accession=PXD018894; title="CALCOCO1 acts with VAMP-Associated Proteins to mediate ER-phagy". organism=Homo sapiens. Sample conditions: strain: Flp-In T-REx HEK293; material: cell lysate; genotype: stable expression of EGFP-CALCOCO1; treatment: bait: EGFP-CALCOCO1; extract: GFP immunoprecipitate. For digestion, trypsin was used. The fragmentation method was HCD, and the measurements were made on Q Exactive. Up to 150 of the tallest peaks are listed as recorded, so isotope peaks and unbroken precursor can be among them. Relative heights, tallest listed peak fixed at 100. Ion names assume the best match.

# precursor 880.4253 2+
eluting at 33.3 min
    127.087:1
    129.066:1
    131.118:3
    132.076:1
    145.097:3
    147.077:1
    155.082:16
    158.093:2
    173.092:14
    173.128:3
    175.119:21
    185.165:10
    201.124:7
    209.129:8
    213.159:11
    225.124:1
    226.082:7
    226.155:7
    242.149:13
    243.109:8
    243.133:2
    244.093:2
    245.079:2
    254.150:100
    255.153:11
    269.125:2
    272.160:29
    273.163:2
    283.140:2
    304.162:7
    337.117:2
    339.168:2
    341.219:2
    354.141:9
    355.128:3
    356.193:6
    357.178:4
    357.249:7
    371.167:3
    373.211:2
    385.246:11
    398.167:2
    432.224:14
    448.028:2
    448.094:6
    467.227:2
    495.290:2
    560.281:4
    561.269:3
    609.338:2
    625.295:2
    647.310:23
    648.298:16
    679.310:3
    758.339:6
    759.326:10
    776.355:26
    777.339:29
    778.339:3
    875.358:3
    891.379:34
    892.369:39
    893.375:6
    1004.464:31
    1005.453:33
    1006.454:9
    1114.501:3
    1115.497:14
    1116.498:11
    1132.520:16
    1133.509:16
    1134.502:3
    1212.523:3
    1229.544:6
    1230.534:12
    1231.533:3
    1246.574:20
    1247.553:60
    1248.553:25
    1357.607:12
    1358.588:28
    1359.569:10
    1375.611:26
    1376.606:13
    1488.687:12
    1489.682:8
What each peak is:
y1	175.119
y2	304.162
y3	432.224
y4	560.281
y5	647.310
y6	776.355
y7	891.379
y8	1004.464
y9	1132.520
y10	1247.553
y11	1375.611
y12	1488.687
b2	173.092
b3	272.160
b4	385.246
y1-NH3	158.093
y6-H2O	758.339
y6-NH3	759.326
y9-H2O	1114.501
y9-NH3	1115.497
y10-H2O	1229.544
y10-NH3	1230.534
y11-H2O	1357.607
y11-NH3	1358.588
y11-H2O++	679.310
b2-H2O	155.082
b3-H2O	254.150
b5-H2O	495.290
a2	145.097
a4	357.249
internal-TV-CO	173.128
internal-VL-CO	185.165
internal-TV	201.124
internal-VL	213.159
internal-LQ	242.149
internal-QN(+0.98)	244.093
internal-DE	245.079
internal-VLQ	341.219
internal-LQN(+0.98)	357.178
b3-H2O 13C	255.153
b3 13C	273.163
y9-NH3 13C	1116.498
y10-NH3 13C	1231.533
y10 13C	1248.553
y11 13C	1376.606
y12 13C	1489.682
Rank 1: ATVLQN(+0.98)QLDESQQER - 55% / ATVLQNQ(+0.98)LDESQQER - 25% / ATVLQNQLDESQ(+0.98)QER - 15%
From protein: Calcium-binding and coiled-coil domain-containing protein 1 (CALCOCO1, Q9P1Z2)
Residues: 146-160
Protein's organism: Homo sapiens
Neutral mass: 1758.836 Da